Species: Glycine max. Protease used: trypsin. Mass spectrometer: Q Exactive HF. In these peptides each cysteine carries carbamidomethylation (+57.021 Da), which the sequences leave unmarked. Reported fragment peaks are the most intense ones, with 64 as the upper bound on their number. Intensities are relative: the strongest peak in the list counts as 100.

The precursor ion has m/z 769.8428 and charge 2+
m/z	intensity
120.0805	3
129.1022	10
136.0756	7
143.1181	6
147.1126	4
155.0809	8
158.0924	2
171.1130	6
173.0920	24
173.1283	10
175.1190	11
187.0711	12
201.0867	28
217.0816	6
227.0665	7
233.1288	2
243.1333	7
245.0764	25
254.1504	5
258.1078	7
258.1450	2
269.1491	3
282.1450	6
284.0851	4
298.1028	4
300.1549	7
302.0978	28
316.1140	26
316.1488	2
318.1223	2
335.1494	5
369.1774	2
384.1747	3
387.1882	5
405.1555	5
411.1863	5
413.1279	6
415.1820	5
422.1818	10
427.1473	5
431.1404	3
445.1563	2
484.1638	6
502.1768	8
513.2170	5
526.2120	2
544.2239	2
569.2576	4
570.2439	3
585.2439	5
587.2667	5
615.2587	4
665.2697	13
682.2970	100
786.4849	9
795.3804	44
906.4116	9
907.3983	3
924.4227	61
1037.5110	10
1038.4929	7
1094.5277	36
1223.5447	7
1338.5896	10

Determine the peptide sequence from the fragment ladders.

Precursor m/z 769.8428, charge 2+, neutral mass 1537.671 Da.

The y ladder begins at 19.018 (water plus a proton) and is read from the C-terminus:
y1 175.1190: +156.1012 = R
y2 335.1494: +160.0304 = C(+57.02)
y3 422.1818: +87.0324 = S
y4 585.2439: +163.0621 = Y
y5 682.2970: +97.0531 = P
y6 795.3804: +113.0834 = L/I
y7 924.4227: +129.0423 = E
y8 1037.5110: +113.0883 = L/I
y9 1094.5277: +57.0167 = G
y11 1338.5896: +244.0619 = a gap (could be D + E, in either order)
How far from the last y ion to MH+? 200.09 = a gap (could be A + E, in either order)

b ions read from the N-terminal end; the starting point is a proton (1.007):
b2 201.0867: +200.0794 = a gap (could be A + E, in either order)
b3 316.1140: +115.0273 = D
b4 445.1563: +129.0423 = E
b5 502.1768: +57.0205 = G
b6 615.2587: +113.0819 = L/I

Putting the steps together: [gap 200.0794]DEGLELPYSCR. This is not a full sequence. Each L may be isoleucine.

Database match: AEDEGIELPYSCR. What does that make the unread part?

200.0794 = AE (calculated 200.080)
Whole peptide: calculated 1537.672 Da, measured 1537.671.

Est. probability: 0.99
Ion assignments: 175.1190 y1, 335.1494 y2, 422.1818 y3, 585.2439 y4, 682.2970 y5, 795.3804 y6, 924.4227 y7, 1037.5110 y8, 1094.5277 y9, 1338.5896 y11, 201.0867 b2, 316.1140 b3, 445.1563 b4, 502.1768 b5, 615.2587 b6, 158.0924 y1-NH3, 318.1223 y2-NH3, 405.1555 y3-NH3, 665.2697 y5-NH3, 906.4116 y7-H2O, 907.3983 y7-NH3, 298.1028 b3-H2O, 427.1473 b4-H2O, 484.1638 b5-H2O, 173.0920 a2, 587.2667 a6, 143.1181 internal GI-CO, 171.1130 internal GI, 187.0711 internal EG, 217.0816 internal ED-CO, 227.0665 internal ED-H2O, 243.1333 internal IE, 245.0764 internal ED, 282.1450 internal EGI-H2O, 284.0851 internal DEG-H2O, 300.1549 internal EGI, 302.0978 internal DEG, 415.1820 internal DEGI, 431.1404 internal EDEG, 136.0756 imm Y